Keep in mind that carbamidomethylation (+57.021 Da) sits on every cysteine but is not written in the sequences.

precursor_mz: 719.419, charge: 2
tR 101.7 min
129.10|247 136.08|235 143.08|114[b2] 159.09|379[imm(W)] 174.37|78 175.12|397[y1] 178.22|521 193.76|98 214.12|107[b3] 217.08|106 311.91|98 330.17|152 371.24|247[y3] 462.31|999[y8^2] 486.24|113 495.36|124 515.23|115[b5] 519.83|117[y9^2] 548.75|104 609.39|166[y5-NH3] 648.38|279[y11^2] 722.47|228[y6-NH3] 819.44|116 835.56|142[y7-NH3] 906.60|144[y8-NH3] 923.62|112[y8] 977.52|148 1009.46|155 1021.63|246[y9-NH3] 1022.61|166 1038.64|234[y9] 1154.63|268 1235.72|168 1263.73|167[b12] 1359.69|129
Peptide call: AAAWDALIVRPVR
Est. probability: 99%
Alternatives: none close
Molecular formula: C66H108N20O16
Cleavages seen: 6 of 12
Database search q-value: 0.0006
Protein match: ADP-dependent glucokinase (ADPGK, Q9BRR6)
Precursor neutral mass: 1436.823 Da
Termini: one end was not made by the enzyme

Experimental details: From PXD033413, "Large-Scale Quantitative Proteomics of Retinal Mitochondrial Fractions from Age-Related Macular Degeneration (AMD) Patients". Organism of origin: Homo sapiens. Sample details: material: retinal pigment epithelium, organelle-enriched fraction; clinical group: no AMD (Minnesota Grading System stage 1). Enzyme: trypsin. The instrument in this experiment was Orbitrap Fusion Lumos.